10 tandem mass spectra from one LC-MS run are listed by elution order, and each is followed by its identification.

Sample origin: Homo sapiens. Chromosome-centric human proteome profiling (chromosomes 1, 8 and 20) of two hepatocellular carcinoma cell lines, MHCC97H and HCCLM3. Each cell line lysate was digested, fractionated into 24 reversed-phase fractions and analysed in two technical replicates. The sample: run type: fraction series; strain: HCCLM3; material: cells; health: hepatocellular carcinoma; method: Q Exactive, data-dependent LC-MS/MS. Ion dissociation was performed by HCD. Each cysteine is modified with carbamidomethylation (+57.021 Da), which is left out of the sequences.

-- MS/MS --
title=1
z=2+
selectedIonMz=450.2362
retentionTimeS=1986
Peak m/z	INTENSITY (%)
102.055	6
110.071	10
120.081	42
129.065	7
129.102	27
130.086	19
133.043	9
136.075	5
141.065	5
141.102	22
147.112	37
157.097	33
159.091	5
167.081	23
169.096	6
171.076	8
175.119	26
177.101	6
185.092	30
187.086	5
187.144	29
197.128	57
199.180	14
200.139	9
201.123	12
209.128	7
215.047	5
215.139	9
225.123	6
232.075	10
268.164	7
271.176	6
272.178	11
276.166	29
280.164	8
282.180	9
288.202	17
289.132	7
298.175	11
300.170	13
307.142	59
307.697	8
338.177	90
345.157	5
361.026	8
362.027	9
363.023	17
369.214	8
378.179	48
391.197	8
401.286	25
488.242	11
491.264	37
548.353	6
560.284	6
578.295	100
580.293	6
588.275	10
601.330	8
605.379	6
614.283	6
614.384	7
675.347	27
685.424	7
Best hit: (pyro)-QLPSLACK (prob. 99%)
Observed mass: 898.458 Da
Annotated peaks: 147.112: y1+; 307.142: y2+; 378.179: y3+; 491.264: y4+; 578.295: y5+; 675.347: y6+; 338.177: y6++; 225.123: b2+; 129.102: y1-H2O+; 130.086: y1-NH3+; 289.132: y2-H2O+; 560.284: y5-H2O+; 391.197: b4-H2O+; 197.128: a2+; 157.097: int. PS-CO; 167.081: int. PS-H2O; 185.092: int. PS; 201.123: int. SL; 232.075: int. AC; 280.164: int. LPS-H2O; 298.175: int. LPS; 345.157: int. LAC; 369.214: int. PSLA; 133.043: imm. C(cam)

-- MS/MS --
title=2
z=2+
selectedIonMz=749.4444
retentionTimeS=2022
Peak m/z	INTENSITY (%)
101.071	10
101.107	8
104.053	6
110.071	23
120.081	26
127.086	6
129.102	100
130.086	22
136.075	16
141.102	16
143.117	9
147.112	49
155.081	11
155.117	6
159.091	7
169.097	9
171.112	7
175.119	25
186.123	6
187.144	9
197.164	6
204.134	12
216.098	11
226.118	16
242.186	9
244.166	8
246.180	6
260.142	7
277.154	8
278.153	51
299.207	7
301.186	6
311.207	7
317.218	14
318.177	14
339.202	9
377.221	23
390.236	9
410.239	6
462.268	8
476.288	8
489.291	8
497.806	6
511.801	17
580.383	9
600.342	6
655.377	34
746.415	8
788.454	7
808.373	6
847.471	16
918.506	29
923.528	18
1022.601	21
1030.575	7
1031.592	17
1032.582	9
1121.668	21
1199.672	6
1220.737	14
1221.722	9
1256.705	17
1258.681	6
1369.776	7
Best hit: KLGPALATGNVVVMK (prob. 99%)
Observed mass: 1496.874 Da
Annotated peaks: 147.112: y1+; 278.153: y2+; 377.221: y3+; 476.288: y4+; 746.415: y7+; 847.471: y8+; 918.506: y9+; 1031.592: y10+; 1199.672: y12+; 600.342: y12++; 1256.705: y13+; 1369.776: y14+; 242.186: b2+; 299.207: b3+; 580.383: b6+; 923.528: b10+; 462.268: b10++; 1022.601: b11+; 511.801: b11++; 1121.668: b12+; 1220.737: b13+; 129.102: y1-H2O+; 130.086: y1-NH3+; 260.142: y2-H2O+; 101.107: a1+; 127.086: int. GP-CO; 141.102: int. PA-CO; 143.117: int. LG-CO; 155.081: int. GP; 169.097: int. PA; 171.112: int. LG; 226.118: int. GPA; 339.202: int. LGPA; 104.053: imm. M

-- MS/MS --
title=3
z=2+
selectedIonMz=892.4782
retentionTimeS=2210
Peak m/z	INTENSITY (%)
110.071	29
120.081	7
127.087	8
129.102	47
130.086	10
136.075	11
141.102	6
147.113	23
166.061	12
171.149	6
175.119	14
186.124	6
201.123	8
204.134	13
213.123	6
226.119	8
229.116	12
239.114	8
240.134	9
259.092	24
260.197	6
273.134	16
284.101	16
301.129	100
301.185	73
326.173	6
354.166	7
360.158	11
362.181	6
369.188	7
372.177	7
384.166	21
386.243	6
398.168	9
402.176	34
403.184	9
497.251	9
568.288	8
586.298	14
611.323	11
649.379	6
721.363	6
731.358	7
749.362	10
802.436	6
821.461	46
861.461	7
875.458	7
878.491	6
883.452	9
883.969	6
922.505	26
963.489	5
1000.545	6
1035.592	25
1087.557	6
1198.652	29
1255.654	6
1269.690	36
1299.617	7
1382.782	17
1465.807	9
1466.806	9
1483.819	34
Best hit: YHTIAYLTPLPQPNR (prob. 99%)
Observed mass: 1782.942 Da
Annotated peaks: 175.119: y1+; 611.323: y5+; 821.461: y7+; 922.505: y8+; 1035.592: y9+; 1198.652: y10+; 1269.690: y11+; 1382.782: y12+; 1483.819: y13+; 301.129: b2+; 402.176: b3+; 586.298: b5+; 749.362: b6+; 963.489: b8+; 369.188: y3-NH3+; 1465.807: y13-H2O+; 1466.806: y13-NH3+; 802.436: y14-NH3++; 384.166: b3-H2O+; 497.251: b4-H2O+; 568.288: b5-H2O+; 273.134: a2+; 721.363: a6+; 883.969: precursor-NH3++; 226.119: int. PQ; 239.114: int. HT; 110.071: imm. H; 136.075: imm. Y

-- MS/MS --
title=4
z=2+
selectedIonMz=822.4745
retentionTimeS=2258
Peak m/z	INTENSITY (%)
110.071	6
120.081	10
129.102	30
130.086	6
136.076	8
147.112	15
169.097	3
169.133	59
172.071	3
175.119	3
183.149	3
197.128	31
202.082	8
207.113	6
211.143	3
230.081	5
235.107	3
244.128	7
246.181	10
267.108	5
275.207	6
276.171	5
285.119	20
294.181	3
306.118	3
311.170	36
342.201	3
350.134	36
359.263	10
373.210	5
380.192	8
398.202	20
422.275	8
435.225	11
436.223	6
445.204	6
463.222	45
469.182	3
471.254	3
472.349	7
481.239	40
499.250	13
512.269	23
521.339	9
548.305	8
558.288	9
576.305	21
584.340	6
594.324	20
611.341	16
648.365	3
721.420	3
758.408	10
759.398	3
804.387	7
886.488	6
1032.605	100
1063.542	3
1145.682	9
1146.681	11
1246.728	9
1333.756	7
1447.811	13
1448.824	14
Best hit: PVNSTIPITAEVFKK (prob. 99%)
Observed mass: 1642.934 Da
Annotated peaks: 147.112: y1+; 275.207: y2+; 422.275: y3+; 521.339: y4+; 721.420: y6+; 1032.605: y9+; 1145.682: y10+; 1246.728: y11+; 1447.811: y13+; 197.128: b2+; 311.170: b3+; 398.202: b4+; 499.250: b5+; 129.102: y1-H2O+; 130.086: y1-NH3+; 380.192: b4-H2O+; 481.239: b5-H2O+; 594.324: b6-H2O+; 169.133: a2+; 471.254: a5+; 183.149: int. IP-CO; 202.082: int. NS; 211.143: int. IP; 276.171: int. FK; 512.269: int. PITAE; 611.341: int. PITAEV; 120.081: imm. F; 1146.681: y10+ isotope; 1448.824: y13+ isotope

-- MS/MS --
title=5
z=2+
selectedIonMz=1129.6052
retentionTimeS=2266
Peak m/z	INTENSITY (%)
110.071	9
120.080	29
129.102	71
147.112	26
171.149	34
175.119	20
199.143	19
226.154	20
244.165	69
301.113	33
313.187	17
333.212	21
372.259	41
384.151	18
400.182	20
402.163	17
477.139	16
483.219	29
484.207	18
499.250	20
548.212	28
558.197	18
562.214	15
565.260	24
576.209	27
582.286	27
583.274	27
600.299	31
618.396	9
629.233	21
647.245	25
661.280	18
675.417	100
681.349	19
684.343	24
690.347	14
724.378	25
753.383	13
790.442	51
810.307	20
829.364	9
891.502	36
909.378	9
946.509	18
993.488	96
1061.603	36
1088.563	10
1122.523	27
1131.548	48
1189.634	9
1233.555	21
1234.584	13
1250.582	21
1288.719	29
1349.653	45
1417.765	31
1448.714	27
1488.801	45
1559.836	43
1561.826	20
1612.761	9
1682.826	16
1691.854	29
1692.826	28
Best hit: VVNGETVAAENLGITN(deam)GFVKPK (prob. 99%)
Observed mass: 2257.196 Da
Annotated peaks: 147.112: y1+; 244.165: y2+; 372.259: y3+; 618.396: y5+; 675.417: y6+; 790.442: y7+; 1061.603: y10+; 1288.719: y12+; 1417.765: y13+; 1488.801: y14+; 1559.836: y15+; 199.143: b2+; 313.187: b3+; 499.250: b5+; 600.299: b6+; 129.102: y1-H2O+; 226.154: y2-H2O+; 582.286: b6-H2O+; 583.274: b6-NH3+; 681.349: b7-H2O+; 753.383: b8-NH3+; 171.149: a2+; 301.113: int. NGE; 400.182: int. VNGE; 402.163: int. NGET; 120.080: imm. F

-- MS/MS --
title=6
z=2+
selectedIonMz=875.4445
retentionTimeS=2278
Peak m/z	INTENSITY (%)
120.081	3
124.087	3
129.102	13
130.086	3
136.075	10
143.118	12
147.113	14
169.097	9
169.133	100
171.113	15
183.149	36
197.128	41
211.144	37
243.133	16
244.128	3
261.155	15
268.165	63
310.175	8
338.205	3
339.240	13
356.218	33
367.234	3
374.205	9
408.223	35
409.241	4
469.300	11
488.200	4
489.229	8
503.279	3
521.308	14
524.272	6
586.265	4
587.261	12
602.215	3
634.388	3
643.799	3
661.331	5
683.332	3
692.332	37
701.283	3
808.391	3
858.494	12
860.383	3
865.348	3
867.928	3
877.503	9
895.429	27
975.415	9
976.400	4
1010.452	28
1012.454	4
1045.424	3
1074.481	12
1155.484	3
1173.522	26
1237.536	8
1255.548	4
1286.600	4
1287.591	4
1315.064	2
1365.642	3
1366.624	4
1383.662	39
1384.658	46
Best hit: VAPVPLYN(deam)SFHDVYK (prob. 99%)
Observed mass: 1748.874 Da
Annotated peaks: 147.113: y1+; 310.175: y2+; 409.241: y3+; 524.272: y4+; 661.331: y5+; 808.391: y6+; 895.429: y7+; 1010.452: y8+; 1173.522: y9+; 587.261: y9++; 1286.600: y10+; 643.799: y10++; 1383.662: y11+; 692.332: y11++; 171.113: b2+; 268.165: b3+; 367.234: b4+; 129.102: y1-H2O+; 130.086: y1-NH3+; 1365.642: y11-H2O+; 1366.624: y11-NH3+; 683.332: y11-H2O++; 143.118: a2+; 339.240: a4+; 374.205: int. PLY; 120.081: imm. F; 136.075: imm. Y; 1384.658: y11+ isotope

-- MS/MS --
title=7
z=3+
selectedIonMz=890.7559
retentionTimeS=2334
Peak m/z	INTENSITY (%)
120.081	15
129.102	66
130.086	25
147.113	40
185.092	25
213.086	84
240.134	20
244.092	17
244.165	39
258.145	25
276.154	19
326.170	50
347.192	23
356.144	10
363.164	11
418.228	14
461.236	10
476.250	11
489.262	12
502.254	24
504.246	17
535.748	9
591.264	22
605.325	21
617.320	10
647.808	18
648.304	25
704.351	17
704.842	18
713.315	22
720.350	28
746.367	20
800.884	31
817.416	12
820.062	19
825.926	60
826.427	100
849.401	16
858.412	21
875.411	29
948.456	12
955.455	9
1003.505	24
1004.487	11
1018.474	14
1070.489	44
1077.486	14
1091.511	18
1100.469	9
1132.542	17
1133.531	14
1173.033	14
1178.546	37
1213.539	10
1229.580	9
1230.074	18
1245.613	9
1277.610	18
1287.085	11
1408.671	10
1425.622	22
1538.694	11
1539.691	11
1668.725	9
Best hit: PDLYFYRDPEEIEKEEQAAAEK (prob. 99%)
Observed mass: 2669.246 Da
Annotated peaks: 147.113: y1+; 276.154: y2+; 347.192: y3+; 418.228: y4+; 489.262: y5+; 617.320: y6+; 746.367: y7+; 875.411: y8+; 1003.505: y9+; 502.254: y9++; 1132.542: y10+; 1245.613: y11+; 800.884: y14++; 858.412: y15++; 1173.033: y19++; 1229.580: y20++; 820.062: y20+++; 1287.085: y21++; 213.086: b2+; 326.170: b3+; 955.455: b7+; 1070.489: b8+; 535.748: b8++; 1425.622: b11+; 713.315: b11++; 1538.694: b12+; 1091.511: b17++; 129.102: y1-H2O+; 130.086: y1-NH3+; 258.145: y2-H2O+; 849.401: y15-H2O++; 1018.474: b16-H2O++; 185.092: a2+; 356.144: int. PEE; 120.081: imm. F; 1230.074: y20++ isotope; 1539.691: b12+ isotope

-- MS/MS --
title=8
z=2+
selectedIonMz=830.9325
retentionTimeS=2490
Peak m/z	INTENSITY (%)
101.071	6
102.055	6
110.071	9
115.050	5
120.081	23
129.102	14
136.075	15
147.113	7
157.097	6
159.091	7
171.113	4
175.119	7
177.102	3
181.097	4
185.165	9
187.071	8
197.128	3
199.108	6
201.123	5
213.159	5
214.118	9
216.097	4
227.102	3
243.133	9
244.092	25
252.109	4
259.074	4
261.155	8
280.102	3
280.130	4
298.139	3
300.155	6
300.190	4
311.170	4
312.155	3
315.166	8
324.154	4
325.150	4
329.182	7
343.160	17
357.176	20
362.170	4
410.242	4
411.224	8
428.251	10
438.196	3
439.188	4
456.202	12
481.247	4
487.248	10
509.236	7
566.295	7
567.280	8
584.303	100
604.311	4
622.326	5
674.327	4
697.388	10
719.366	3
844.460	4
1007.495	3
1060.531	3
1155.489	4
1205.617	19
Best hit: VGGELPTYFLPPENK (prob. 99%)
Observed mass: 1659.850 Da
Annotated peaks: 147.113: y1+; 261.155: y2+; 487.248: y4+; 584.303: y5+; 697.388: y6+; 844.460: y7+; 1205.617: y10+; 157.097: b2+; 214.118: b3+; 343.160: b4+; 566.295: y5-H2O+; 567.280: y5-NH3+; 325.150: b4-H2O+; 129.102: a2+; 315.166: a4+; 115.050: int. GG; 171.113: int. PT-CO; 181.097: int. PT-H2O; 187.071: int. GE; 199.108: int. PT; 216.097: int. EN-CO; 227.102: int. PE; 243.133: int. EL; 244.092: int. EN; 300.155: int. GEL; 324.154: int. PPE; 357.176: int. GGEL; 362.170: int. PTY; 438.196: int. PPEN; 509.236: int. PTYF; 622.326: int. PTYFL; 102.055: imm. E; 120.081: imm. F; 136.075: imm. Y

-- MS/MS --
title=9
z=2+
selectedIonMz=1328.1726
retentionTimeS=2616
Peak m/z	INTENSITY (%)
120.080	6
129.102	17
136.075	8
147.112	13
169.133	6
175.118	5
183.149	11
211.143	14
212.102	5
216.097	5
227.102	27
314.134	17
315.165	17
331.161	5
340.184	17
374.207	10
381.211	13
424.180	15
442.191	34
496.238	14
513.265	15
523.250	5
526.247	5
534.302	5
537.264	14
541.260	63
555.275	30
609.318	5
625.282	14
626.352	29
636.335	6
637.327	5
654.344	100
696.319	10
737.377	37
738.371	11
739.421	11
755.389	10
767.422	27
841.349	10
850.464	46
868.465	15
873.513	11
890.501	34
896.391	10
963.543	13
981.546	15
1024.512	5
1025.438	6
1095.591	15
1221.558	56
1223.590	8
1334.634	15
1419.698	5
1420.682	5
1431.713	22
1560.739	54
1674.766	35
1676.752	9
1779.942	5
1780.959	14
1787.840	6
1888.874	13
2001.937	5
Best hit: IPESQVITINPELPVEEAAEDYAK (prob. 99%)
Observed mass: 2654.331 Da
Annotated peaks: 147.112: y1+; 381.211: y3+; 496.238: y4+; 625.282: y5+; 696.319: y6+; 896.391: y8+; 1025.438: y9+; 1221.558: y11+; 1334.634: y12+; 1560.739: y14+; 1674.766: y15+; 1787.840: y16+; 1888.874: y17+; 211.143: b2+; 340.184: b3+; 555.275: b5+; 654.344: b6+; 767.422: b7+; 868.465: b8+; 981.546: b9+; 1095.591: b10+; 129.102: y1-H2O+; 537.264: b5-H2O+; 636.335: b6-H2O+; 637.327: b6-NH3+; 850.464: b8-H2O+; 963.543: b9-H2O+; 183.149: a2+; 626.352: a6+; 212.102: int. NP; 216.097: int. SQ; 227.102: int. PE; 314.134: int. PES; 315.165: int. SQV; 442.191: int. PESQ; 526.247: int. PVEEA; 541.260: int. PESQV; 136.075: imm. Y

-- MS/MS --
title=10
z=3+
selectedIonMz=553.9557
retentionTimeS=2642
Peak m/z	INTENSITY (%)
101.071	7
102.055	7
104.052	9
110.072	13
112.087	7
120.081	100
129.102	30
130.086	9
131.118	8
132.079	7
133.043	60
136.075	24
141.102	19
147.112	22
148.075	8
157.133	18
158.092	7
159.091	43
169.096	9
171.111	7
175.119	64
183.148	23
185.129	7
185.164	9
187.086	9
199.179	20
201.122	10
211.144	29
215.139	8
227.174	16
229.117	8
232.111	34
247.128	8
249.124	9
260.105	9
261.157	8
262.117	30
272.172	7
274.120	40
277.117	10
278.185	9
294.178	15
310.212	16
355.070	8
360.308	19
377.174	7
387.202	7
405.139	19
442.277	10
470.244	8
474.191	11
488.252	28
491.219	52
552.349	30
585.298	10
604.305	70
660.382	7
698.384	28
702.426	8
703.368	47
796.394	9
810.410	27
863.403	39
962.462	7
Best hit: LCITPLVCVLNSDR (prob. 99%)
Observed mass: 1658.845 Da
Annotated peaks: 175.119: y1+; 377.174: y3+; 491.219: y4+; 604.305: y5+; 703.368: y6+; 863.403: y7+; 962.462: y8+; 274.120: b2+; 387.202: b3+; 488.252: b4+; 585.298: b5+; 698.384: b6+; 158.092: y1-NH3+; 474.191: y4-NH3+; 470.244: b4-H2O+; 310.212: int. PLV; 112.087: imm. R-NH3; 133.043: imm. C(cam)